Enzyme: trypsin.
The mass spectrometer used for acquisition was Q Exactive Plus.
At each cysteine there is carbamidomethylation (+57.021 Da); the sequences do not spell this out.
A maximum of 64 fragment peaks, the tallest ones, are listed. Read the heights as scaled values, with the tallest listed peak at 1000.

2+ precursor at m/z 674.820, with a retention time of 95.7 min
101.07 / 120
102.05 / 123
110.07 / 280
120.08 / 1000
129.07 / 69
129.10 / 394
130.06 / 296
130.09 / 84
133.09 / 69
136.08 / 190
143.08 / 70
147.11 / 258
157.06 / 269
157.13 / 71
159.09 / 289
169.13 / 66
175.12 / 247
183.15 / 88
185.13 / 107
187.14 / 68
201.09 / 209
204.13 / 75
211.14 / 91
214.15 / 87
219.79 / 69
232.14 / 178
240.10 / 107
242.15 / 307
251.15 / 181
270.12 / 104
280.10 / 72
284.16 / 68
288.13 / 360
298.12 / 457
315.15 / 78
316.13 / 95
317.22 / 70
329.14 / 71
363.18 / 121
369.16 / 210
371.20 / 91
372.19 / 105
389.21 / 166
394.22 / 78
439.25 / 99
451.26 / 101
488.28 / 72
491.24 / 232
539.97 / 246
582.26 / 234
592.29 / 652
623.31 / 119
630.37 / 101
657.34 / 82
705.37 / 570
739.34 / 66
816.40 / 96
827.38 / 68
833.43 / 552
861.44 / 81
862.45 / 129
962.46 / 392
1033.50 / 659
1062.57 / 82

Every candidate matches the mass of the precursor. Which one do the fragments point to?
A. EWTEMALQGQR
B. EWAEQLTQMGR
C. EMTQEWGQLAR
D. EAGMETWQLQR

The peptide is EWAEQLTQMGR (B). b and y ions that find a matching peak: 3 for A, 10 for B, 1 for C and 2 for D.

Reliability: 99%
Peak identities:
1033.50  y9
592.29  y5
705.37  y6
833.43  y7
298.12  b2-H2O
962.46  y8
288.13  a2
242.15  int(QL)
159.09  Imm-W
175.12  y1
491.24  y4
369.16  b3-H2O
201.09  int(AE)
232.14  y2
102.05  a1
363.18  y3
101.07  Imm-Q
816.40  y7-NH3
316.13  b2
214.15  int(QL-CO)
329.14  int(AEQ)
739.34  b6-H2O